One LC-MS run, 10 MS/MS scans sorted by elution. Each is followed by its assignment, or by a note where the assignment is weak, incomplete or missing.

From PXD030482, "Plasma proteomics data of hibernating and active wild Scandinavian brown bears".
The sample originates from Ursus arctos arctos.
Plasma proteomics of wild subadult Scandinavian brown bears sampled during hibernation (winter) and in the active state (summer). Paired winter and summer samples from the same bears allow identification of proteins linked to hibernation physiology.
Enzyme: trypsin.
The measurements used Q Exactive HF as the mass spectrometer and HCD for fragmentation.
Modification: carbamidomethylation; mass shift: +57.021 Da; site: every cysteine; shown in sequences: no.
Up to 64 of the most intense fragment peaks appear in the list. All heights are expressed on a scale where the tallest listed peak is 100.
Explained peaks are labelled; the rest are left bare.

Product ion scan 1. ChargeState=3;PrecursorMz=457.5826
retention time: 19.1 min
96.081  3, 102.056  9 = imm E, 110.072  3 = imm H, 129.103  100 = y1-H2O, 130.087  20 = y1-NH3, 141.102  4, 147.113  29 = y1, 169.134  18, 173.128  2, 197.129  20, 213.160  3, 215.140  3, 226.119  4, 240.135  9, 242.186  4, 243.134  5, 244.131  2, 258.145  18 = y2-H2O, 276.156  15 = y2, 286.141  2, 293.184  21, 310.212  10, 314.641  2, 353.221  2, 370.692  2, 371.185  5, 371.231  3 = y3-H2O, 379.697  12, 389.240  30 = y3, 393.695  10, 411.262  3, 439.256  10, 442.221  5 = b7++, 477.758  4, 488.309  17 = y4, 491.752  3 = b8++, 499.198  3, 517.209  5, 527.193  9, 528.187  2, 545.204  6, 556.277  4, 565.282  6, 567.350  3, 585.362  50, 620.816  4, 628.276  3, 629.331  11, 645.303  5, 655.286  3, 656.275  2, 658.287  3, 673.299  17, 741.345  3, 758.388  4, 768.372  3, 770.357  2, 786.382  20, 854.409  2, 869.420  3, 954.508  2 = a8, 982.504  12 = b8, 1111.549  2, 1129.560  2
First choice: [Delta:H(2)C(2)]-HYLDINTVLEK
Chance of being right: 0.40
Alternative assignments: another sequence or form, probability 0.60
Measured neutral mass: 1369.726 Da

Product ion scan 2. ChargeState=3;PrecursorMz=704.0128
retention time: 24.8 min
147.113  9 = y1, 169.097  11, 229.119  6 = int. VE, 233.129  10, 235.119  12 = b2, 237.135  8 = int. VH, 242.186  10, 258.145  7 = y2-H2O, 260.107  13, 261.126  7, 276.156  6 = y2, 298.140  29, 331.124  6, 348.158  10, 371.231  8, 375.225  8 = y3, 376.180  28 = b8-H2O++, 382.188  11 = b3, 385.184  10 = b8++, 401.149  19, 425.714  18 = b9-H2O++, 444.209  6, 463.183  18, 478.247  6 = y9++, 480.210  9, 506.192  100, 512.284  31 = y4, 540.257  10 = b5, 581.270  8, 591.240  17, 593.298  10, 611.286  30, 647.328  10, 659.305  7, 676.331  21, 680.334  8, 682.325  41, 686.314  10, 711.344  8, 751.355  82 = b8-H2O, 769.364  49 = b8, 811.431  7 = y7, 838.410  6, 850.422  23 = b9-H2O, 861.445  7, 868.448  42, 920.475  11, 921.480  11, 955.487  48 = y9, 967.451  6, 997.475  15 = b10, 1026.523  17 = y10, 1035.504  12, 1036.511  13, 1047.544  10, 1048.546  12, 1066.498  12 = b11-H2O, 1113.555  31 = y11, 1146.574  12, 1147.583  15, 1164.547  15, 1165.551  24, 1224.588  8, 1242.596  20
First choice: [Delta:H(2)C(2)]-HAFTGAASVESASGEAVHVEK
Chance of being right: 0.85
Alternative assignments: another sequence or form, probability 0.15
Mass error: +1.8 ppm; Explained intensity: 41%; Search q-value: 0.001; Measured neutral mass: 2109.017 Da

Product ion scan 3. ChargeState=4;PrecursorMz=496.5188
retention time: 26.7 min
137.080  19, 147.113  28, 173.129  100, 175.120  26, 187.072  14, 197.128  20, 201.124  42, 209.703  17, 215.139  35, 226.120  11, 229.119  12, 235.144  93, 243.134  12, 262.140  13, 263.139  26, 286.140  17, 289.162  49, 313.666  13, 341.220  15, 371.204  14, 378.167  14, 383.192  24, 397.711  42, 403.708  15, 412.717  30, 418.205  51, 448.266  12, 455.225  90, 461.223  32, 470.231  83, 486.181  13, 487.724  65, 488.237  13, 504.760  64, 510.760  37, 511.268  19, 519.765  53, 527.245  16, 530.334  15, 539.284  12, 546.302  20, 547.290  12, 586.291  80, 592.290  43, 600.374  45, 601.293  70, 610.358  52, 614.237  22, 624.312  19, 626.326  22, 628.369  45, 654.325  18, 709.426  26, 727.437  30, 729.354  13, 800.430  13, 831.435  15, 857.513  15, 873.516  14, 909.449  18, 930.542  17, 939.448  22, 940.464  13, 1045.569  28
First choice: no reliable match
Measured neutral mass: 1982.046 Da

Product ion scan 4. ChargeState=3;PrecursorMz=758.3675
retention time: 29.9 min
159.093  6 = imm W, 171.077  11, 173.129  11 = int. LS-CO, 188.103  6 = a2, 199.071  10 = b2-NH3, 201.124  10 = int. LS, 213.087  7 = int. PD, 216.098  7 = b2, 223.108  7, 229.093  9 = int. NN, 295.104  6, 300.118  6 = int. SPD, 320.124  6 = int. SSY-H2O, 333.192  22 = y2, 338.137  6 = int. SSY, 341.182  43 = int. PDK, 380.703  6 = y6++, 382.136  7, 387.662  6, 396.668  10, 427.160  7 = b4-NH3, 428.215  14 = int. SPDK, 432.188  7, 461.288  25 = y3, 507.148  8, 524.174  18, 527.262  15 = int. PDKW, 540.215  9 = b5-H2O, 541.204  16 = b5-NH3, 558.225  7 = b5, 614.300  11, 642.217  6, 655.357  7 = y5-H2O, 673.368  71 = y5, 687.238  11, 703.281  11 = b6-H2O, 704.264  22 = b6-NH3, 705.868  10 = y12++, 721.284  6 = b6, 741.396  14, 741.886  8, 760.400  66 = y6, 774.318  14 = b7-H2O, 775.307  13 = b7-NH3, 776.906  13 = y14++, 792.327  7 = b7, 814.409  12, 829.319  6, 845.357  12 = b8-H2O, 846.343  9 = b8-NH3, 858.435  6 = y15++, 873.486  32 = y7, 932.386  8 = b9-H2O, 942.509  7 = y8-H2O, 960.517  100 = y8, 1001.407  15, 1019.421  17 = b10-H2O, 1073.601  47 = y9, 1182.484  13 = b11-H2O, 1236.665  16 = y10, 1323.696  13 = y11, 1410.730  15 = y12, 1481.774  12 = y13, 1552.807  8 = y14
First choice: QSNNNYAASSYLSLSPDKWK
Chance of being right: 0.75
Alternative assignments: another sequence or form, probability 0.25
Measured neutral mass: 2272.081 Da

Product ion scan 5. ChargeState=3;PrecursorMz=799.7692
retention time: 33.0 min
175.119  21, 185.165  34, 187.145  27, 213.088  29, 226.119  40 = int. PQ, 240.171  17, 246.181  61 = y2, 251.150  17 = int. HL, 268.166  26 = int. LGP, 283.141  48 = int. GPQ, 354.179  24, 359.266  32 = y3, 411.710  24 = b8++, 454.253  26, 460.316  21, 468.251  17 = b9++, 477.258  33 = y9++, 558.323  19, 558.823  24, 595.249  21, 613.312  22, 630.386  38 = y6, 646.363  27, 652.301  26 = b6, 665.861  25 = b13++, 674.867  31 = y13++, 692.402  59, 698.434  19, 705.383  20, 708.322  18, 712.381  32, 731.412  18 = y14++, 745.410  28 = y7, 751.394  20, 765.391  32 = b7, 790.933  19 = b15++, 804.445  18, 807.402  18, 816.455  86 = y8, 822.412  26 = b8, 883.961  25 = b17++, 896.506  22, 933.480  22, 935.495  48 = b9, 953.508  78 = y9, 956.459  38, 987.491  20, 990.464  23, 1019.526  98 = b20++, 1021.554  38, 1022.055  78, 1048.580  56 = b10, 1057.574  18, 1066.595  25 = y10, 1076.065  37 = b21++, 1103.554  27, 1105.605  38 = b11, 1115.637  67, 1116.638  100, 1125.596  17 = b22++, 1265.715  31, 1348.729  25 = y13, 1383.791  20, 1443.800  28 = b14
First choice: KAEGEHLGILGPQLHADVGDIVK via the M+1 peak
Chance of being right: 0.99
Chemical formula: C106H174N30O33; Explained intensity: 52%; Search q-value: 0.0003; Measured neutral mass: 2396.286 Da (M+1 peak)

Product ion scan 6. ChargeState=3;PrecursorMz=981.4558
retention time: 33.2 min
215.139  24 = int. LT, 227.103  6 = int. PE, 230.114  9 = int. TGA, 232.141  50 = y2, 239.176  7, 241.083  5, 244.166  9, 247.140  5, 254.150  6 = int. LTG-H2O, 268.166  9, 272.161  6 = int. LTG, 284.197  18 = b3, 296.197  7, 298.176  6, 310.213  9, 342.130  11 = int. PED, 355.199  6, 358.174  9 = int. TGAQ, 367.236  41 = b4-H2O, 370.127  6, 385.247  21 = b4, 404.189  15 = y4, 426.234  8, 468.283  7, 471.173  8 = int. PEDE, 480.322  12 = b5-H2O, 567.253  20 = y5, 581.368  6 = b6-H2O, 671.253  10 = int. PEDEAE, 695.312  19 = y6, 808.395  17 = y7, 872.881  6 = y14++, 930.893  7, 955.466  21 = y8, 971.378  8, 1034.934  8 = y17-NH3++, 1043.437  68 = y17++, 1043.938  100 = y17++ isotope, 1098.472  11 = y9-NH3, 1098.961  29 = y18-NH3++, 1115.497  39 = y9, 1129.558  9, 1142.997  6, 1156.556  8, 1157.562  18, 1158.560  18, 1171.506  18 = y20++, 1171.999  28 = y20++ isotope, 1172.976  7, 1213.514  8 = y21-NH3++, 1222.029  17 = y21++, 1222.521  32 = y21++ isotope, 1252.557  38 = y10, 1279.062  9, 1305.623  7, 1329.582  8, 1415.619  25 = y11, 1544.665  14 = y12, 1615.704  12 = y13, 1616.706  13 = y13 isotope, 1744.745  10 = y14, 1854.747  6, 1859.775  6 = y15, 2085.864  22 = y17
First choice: AVLTLTGAQPEDEAEYHCFLQYGDGR via the M+2 peak
Chance of being right: 0.85
Alternative assignments: AVLTLTGAQ[Deamidated]PEDEAEYHCFLQYGDGR via the M+1 peak, probability 0.10
Either deamidation, or the instrument picked a heavier isotope.
Chemical formula: C128H190N34O44S; Explained intensity: 81%; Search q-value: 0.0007; Protein match: Ig-like domain-containing protein (A0A452R730); Measured neutral mass: 2941.346 Da (M+2 peak)

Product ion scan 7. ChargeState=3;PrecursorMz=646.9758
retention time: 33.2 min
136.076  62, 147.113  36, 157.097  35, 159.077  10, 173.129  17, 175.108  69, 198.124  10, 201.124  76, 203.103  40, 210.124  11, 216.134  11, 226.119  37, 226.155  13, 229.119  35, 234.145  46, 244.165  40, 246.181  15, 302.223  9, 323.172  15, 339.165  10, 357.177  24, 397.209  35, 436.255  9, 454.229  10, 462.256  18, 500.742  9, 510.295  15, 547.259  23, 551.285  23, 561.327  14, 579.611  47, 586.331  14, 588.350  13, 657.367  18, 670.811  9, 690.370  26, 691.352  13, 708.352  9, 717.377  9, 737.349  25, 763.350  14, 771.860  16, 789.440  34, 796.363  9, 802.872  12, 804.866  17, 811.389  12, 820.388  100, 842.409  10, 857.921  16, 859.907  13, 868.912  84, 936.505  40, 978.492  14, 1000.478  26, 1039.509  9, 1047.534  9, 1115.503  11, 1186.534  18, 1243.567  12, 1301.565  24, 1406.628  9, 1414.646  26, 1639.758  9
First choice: none found
Measured neutral mass: 1937.906 Da

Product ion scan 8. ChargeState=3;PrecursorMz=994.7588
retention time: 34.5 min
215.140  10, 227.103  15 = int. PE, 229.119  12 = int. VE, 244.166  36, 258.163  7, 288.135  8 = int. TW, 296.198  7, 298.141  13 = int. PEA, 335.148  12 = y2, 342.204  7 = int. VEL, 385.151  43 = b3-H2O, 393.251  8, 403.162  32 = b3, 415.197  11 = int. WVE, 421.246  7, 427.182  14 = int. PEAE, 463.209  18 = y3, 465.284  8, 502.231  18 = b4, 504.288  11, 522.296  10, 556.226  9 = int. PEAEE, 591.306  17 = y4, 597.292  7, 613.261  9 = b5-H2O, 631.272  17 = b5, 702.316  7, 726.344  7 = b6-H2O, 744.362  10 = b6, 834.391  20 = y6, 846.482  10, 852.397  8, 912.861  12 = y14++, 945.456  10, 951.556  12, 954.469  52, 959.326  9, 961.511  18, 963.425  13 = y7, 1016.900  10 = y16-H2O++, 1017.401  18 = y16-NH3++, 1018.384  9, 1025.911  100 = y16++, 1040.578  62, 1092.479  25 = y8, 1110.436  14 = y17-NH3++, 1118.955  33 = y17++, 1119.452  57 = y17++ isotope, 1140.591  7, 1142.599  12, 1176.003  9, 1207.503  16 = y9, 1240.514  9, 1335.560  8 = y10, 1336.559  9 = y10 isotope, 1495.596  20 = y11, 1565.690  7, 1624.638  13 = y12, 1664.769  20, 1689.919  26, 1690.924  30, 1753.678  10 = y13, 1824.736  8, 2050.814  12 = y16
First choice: DTWVELWPEAEECQDEENEKQCR via the M+2 peak
Chance of being right: 0.99
Chemical formula: C124H182N34O48S2; Explained intensity: 60%; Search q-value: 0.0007; Measured neutral mass: 2981.255 Da (M+2 peak)

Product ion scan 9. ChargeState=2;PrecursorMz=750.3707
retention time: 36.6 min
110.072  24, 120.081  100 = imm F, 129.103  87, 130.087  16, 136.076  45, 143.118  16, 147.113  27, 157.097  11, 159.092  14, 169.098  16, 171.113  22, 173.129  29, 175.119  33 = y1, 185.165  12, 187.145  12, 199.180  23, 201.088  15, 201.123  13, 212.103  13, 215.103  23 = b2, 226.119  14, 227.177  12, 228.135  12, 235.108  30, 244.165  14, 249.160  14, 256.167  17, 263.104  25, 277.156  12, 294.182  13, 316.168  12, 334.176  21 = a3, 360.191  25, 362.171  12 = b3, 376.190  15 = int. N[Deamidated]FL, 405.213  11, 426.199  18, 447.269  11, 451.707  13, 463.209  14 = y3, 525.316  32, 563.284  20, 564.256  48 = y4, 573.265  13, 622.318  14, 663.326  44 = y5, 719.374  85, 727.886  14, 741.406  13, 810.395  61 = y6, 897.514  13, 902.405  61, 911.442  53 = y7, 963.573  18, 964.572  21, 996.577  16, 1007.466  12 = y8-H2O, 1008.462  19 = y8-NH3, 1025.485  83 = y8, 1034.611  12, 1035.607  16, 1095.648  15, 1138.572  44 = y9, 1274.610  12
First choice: VN[Deamidated]FLNTFVTCQR
Chance of being right: 0.98
Chemical formula: C66H102N18O20S; Mass error: +2.0 ppm; Explained intensity: 36%; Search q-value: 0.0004; Measured neutral mass: 1498.727 Da

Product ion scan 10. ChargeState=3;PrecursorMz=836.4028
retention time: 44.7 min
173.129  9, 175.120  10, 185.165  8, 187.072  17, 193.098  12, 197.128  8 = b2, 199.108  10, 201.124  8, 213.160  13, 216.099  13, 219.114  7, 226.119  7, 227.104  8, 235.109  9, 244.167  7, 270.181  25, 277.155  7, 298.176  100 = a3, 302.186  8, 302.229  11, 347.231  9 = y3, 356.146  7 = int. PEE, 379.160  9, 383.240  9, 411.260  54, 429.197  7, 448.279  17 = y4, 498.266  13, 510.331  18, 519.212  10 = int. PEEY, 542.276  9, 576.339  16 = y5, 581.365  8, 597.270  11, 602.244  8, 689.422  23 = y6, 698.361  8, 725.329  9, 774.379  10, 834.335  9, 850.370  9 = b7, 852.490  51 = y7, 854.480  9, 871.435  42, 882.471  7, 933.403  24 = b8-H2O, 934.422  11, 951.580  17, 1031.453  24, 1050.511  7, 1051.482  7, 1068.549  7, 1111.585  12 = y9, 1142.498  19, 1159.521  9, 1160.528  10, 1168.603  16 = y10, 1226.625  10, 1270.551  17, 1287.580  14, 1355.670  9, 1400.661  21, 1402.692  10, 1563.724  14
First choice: VPEEYTMTVTGEGCVYLQTSLK via the M+2 peak
Chance of being right: 0.90
Chemical formula: C109H173N25O38S2; Explained intensity: 32%; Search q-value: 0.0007; Measured neutral mass: 2506.187 Da (M+2 peak)